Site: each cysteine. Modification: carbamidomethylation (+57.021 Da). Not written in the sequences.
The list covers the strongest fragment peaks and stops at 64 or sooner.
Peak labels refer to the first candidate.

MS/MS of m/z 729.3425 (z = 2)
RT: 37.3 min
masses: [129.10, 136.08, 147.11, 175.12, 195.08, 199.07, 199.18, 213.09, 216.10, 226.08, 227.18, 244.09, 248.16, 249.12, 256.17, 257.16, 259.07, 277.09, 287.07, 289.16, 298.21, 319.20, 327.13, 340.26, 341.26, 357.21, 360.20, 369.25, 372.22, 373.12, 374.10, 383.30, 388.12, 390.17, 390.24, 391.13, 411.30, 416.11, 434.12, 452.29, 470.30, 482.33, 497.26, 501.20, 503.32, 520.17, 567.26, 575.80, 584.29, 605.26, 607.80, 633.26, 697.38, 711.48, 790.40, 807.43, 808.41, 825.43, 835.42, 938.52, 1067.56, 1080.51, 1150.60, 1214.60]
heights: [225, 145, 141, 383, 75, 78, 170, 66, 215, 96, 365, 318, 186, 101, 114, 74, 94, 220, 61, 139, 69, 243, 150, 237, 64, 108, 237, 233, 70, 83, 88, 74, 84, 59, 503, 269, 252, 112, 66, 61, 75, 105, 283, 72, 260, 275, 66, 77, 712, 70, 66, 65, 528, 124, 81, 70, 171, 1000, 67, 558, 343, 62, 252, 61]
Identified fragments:
175.12	y1+
289.16	y2+
360.20	y3+
497.26	y4+
584.29	y5+
697.38	y6+
825.43	y7+
938.52	y8+
1067.56	y9+
1214.60	y10+
607.80	y10++
244.09	b2+
391.13	b3+
520.17	b4+
633.26	b5+
567.26	y5-NH3+
807.43	y7-H2O+
808.41	y7-NH3+
1150.60	y10-CH4SO+
575.80	y10-CH4SO++
226.08	b2-H2O+
327.13	b3-CH4SO+
373.12	b3-H2O+
374.10	b3-NH3+
216.10	a2+
605.26	a5+
259.07	internal EM(ox)-H2O
277.09	internal EM(ox)
390.17	internal M(ox)EI
Putative IDs:
1. NEM(ox)EIQLSHANR | 99%
Molecular formula: C58H96N20O22S | Precursor error: -1.7 ppm | Bonds covered: 10 of 11 | Measured neutral mass: 1456.670 Da | Stretches of unproven order: N1-E2

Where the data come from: The sample analysed here came from Homo sapiens. Fragmentation type: HCD.